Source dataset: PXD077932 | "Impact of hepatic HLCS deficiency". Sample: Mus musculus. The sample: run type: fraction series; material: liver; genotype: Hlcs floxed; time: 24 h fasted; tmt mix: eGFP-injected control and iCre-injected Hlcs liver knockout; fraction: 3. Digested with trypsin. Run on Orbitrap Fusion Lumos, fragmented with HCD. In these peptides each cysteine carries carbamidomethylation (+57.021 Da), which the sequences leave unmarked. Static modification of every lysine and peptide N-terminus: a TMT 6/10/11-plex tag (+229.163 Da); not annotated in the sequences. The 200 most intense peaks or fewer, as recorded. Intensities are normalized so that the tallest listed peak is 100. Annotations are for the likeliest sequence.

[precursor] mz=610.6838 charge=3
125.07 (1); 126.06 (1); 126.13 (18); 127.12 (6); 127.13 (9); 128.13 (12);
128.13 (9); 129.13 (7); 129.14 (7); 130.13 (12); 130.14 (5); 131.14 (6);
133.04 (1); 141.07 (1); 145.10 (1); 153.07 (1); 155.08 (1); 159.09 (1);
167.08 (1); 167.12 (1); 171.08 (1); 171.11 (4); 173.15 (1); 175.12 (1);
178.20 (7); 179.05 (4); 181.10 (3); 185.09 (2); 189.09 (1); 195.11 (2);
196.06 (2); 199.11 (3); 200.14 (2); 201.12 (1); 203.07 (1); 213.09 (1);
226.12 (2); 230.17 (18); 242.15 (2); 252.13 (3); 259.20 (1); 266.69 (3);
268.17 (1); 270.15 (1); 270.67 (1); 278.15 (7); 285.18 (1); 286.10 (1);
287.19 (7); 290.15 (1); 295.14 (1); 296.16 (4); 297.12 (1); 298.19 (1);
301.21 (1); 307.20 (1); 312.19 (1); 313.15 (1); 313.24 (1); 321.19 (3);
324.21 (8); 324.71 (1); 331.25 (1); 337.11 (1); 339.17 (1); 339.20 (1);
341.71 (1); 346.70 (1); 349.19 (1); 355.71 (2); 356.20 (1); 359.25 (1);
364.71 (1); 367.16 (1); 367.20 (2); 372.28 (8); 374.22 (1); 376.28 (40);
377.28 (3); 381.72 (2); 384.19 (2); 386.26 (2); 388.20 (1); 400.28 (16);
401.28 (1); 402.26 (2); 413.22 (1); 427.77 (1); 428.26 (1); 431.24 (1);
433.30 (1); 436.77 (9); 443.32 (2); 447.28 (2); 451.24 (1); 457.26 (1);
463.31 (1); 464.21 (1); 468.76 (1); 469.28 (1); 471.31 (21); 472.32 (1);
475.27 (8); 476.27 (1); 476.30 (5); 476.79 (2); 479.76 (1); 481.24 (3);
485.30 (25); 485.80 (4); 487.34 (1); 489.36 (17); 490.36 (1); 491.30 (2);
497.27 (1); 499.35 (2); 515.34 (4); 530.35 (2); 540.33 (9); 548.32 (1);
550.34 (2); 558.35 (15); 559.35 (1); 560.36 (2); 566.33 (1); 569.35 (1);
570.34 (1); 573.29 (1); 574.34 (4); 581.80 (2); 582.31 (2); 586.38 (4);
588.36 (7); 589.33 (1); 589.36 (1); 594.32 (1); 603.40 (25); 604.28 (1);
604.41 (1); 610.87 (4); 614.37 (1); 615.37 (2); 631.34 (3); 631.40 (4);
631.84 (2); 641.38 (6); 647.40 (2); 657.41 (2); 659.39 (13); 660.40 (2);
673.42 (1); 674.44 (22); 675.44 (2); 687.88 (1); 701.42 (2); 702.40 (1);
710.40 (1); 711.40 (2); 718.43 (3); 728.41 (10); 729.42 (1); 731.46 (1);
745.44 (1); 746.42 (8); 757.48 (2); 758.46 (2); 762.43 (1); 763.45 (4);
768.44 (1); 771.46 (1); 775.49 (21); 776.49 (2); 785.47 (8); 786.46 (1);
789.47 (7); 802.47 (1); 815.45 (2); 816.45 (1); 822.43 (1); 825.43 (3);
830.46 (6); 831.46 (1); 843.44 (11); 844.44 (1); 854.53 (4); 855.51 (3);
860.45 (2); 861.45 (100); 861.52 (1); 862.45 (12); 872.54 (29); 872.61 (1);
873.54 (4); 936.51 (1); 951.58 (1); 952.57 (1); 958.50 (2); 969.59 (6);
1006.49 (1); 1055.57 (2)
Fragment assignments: 376.28 -> y1, 489.36 -> y2, 603.40 -> y3, 674.44 -> y4, 775.49 -> y5, 872.54 -> y6, 436.77 -> y6++, 969.59 -> y7, 485.30 -> y7++, 287.19 -> b1, 400.28 -> b2, 471.31 -> b3, 558.35 -> b4, 659.39 -> b5, 746.42 -> b6, 861.45 -> b7, 958.50 -> b8, 359.25 -> y1-NH3, 586.38 -> y3-NH3, 657.41 -> y4-NH3, 757.48 -> y5-H2O, 758.46 -> y5-NH3, 854.53 -> y6-H2O, 855.51 -> y6-NH3, 427.77 -> y6-H2O++, 428.26 -> y6-NH3++, 951.58 -> y7-H2O, 952.57 -> y7-NH3, 476.30 -> y7-H2O++, 476.79 -> y7-NH3++, 540.33 -> b4-H2O, 641.38 -> b5-H2O, 728.41 -> b6-H2O, 843.44 -> b7-H2O, 259.20 -> a1, 372.28 -> a2, 443.32 -> a3, 530.35 -> a4, 631.40 -> a5, 718.43 -> a6, 167.12 -> int. PP-CO, 171.08 -> int. ST-H2O, 171.11 -> int. PT-CO, 181.10 -> int. PT-H2O, 185.09 -> int. DP-CO, 189.09 -> int. ST, 195.11 -> int. PP, 199.11 -> int. PT, 203.07 -> int. SD, 213.09 -> int. DP, 252.13 -> int. PTA-H2O, 270.15 -> int. PTA, 278.15 -> int. PPT-H2O, 296.16 -> int. PPT, 367.20 -> int. PPTA, 384.19 -> int. PTAN, 481.24 -> int. PPTAN, 497.27 -> int. PTANI, 594.32 -> int. PPTANI, 230.17 -> whole tag, 126.13 -> tag reporter, 127.12 -> tag reporter, 127.13 -> tag reporter, 128.13 -> tag reporter, 128.13 -> tag reporter, 129.13 -> tag reporter, 129.14 -> tag reporter, 130.13 -> tag reporter, 130.14 -> tag reporter, 131.14 -> tag reporter, 377.28 -> y1 iso1, 401.28 -> b2 iso1, 472.32 -> b3 iso1, 485.80 -> y7++ iso1, 490.36 -> y2 iso1, 559.35 -> b4 iso1, 604.41 -> y3 iso1, 660.40 -> b5 iso1, 675.44 -> y4 iso1, 729.42 -> b6-H2O iso1, 776.49 -> y5 iso1, 844.44 -> b7-H2O iso1, 862.45 -> b7 iso1, 873.54 -> y6 iso1
Ranked matches: {"GIASTSDPPTANIK": "secure"}
Formula: C74[13C]8H138N18[15N]2O26; Theoretical neutral mass: 1829.0300 Da; Explained intensity: 76%; Bond coverage: 13 of 13; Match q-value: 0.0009; Source protein: Nucleoprotein TPR (Tpr, F6ZDS4); Residues: 1727-1740; Observed mass: 1829.030 Da